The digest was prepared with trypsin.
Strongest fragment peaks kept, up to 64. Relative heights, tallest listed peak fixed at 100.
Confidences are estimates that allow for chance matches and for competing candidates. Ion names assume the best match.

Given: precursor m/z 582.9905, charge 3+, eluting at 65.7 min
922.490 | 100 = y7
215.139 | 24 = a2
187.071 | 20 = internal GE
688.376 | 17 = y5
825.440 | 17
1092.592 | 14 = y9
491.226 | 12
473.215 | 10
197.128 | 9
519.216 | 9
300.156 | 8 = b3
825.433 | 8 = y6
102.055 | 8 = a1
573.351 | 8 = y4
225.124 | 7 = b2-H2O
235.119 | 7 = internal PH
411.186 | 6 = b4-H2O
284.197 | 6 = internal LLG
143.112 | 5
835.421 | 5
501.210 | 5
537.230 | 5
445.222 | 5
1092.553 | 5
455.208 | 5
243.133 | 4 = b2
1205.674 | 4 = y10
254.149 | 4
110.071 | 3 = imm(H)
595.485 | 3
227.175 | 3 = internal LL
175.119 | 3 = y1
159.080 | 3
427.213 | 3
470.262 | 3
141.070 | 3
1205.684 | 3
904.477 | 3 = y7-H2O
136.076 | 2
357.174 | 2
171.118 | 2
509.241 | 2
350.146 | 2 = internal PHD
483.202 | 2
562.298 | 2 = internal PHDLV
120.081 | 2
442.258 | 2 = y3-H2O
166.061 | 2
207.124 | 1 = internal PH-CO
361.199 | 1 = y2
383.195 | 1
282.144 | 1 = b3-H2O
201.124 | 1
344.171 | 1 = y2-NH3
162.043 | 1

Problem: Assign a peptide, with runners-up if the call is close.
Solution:
1. ELGELLGIPHDLVWR - almost certain

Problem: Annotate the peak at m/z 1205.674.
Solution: Assignment for m/z 1205.674: y10, i.e. the last 10 residues (LGIPHDLVWR), charge 1+.